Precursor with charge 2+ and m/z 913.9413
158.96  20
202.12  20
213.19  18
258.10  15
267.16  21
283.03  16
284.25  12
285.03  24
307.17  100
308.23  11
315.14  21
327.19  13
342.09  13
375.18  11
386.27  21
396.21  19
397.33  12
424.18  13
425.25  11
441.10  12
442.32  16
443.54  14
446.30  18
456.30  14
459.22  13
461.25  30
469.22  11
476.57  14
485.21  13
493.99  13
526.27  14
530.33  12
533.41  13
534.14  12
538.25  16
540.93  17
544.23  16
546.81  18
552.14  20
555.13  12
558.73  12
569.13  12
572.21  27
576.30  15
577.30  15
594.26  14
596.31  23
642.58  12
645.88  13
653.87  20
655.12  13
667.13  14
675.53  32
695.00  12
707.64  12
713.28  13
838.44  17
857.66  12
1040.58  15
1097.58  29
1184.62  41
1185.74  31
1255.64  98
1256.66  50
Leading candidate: SAVSNIASGSDYVDNLSK (0.99)
Modified residues: none; Chemical formula: C76H123N21O31; Calculated mass: 1825.8694 Da; Error: -0.7 ppm; Matched intensity: 35%; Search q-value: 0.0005; From protein: Methyl-accepting chemotaxis sensory transducer (Ccel_2886, B8I880); Protein positions: 271-288; Species: Ruminiclostridium cellulolyticum; Neutral mass: 1825.868 Da; Order taken from the database: S1-V3, S4-N5, S10-D11, N15-K18
Identified fragments: 461.25: y4 | 576.30: y5 | 675.53: y6 | 838.44: y7 | 1040.58: y9 | 1097.58: y10 | 1184.62: y11 | 1255.64: y12 | 258.10: b3 | 459.22: b5 | 572.21: b6 | 327.19: b4-H2O | 442.32: b5-NH3 | 1185.74: y11 13C | 1256.66: y12 13C

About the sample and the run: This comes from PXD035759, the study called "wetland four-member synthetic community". Proteins were digested with trypsin. Setup: LTQ Orbitrap Elite, HCD. Fragment m/z values are accurate only to about 0.5.